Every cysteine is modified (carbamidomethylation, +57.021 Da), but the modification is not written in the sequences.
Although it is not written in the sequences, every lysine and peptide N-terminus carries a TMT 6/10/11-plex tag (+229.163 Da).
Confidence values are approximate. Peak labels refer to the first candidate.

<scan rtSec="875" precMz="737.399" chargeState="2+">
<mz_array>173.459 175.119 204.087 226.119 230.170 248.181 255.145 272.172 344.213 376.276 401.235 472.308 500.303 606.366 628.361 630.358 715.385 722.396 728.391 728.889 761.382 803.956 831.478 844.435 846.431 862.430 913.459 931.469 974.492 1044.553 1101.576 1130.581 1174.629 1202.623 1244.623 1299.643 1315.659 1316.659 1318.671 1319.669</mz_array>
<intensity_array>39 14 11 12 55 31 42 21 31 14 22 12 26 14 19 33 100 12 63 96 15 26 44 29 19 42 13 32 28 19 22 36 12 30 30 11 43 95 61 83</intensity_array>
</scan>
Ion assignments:
  175.119 y1
  272.172 y2
  630.358 y6
  846.431 y8
  974.492 y9
  1130.581 y11
  344.213 b1
  401.235 b2
  500.303 b3
  628.361 b4
  844.435 b6
  931.469 b7
  1044.553 b8
  1101.576 b9
  1202.623 b10
  255.145 y2-NH3
  913.459 b7-H2O
  472.308 a3
  1174.629 a10
  728.391 precursor-H2O 2+
  728.889 precursor-NH3 2+
  230.170 whole tag
Leading candidate: NGVQSESLGTPR
Chance of being right: 0.99
Modifications: only the fixed ones | Theoretical neutral mass: 1472.7786 Da | Share of listed intensity explained: 50% | Bond coverage: 10 of 11 | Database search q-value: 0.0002 | Species: Homo sapiens | Neutral mass: 1472.783 Da

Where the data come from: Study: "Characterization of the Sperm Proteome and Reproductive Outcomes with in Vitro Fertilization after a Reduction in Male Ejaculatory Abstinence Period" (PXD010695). Sample: Homo sapiens. Experimental condition: material: sperm from semen; clinical group: normal. Proteins were subjected to digestion with trypsin. Data were collected with HCD fragmentation on Orbitrap Fusion.